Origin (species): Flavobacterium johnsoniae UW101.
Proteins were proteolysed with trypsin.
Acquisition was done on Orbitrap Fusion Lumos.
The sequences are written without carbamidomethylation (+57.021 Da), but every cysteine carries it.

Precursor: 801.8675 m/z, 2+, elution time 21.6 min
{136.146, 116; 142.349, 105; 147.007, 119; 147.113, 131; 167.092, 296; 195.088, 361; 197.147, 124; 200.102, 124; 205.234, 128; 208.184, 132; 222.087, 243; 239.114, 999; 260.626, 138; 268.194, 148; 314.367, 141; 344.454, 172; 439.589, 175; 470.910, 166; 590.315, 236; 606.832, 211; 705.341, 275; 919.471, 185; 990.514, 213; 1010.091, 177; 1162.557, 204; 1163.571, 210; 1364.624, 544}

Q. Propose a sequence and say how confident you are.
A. THSDGDATIDSDQIK
Posterior probability: 99%
Competing matches: none close

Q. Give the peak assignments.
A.
y1: 147.113
b2: 239.114
y5: 590.315
y6: 705.341
y8: 919.471
y9: 990.514
y11: 1162.557
y13: 1364.624